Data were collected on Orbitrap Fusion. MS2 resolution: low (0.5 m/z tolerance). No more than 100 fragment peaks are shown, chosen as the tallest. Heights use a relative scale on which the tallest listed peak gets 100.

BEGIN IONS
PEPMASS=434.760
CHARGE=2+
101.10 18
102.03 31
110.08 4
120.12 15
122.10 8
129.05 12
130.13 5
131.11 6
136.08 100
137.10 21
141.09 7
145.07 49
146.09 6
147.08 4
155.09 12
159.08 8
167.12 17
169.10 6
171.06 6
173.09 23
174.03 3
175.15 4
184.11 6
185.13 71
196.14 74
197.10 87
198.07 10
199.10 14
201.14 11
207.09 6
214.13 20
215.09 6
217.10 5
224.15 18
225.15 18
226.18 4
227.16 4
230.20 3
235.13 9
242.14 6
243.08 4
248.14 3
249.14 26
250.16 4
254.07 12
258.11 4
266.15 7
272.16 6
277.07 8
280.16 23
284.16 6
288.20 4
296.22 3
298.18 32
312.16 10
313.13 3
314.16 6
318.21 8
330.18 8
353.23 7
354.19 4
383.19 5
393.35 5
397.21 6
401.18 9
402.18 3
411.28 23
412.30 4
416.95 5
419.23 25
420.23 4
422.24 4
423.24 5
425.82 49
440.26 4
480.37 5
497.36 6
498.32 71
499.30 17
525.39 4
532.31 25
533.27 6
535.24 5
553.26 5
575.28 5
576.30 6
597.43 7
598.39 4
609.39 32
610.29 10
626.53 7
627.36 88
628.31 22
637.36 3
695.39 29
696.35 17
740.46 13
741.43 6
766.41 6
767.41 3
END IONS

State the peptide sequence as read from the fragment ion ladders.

Neutral precursor mass: 867.505 Da, from m/z 434.760 at charge 2+.

The y series goes from the C-terminus, and its starting value is water plus a proton (19.018):
y? 185.13: +166.11 = residues left unassigned
y? 298.18: +113.05 = L/I
y? 411.28: +113.10 = L/I
y? 498.32: +87.04 = S
y? 627.36: +129.04 = E
y? 740.46: +113.10 = L/I
Final y -> MH+: 128.05 = K/Q

That gives (K/Q)LESLL<166.11>; these steps do not settle the rest. L is written for L/I.

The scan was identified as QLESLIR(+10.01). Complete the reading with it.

The gap of 166.11 is R(+10.01), calculated 166.109.
Peptide mass: 867.505 Da (calculated).

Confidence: 0.99
Fragment matches: a1 = 101.10, y1-H2O = 167.12, y1 = 185.13, a2 = 214.13, b2-H2O = 224.15, b2-NH3 = 225.15, b2 = 242.14, y2-H2O = 280.16, y2 = 298.18, b3-H2O = 353.23, y3 = 411.28, y3 M+1 = 412.30, precursor-H2O++ = 425.82, b4-H2O = 440.26, y4-H2O = 480.37, y4 = 498.32, y4 M+1 = 499.30, b5-H2O = 553.26, y5 = 627.36, y5 M+1 = 628.31, y6 = 740.46, y6 M+1 = 741.43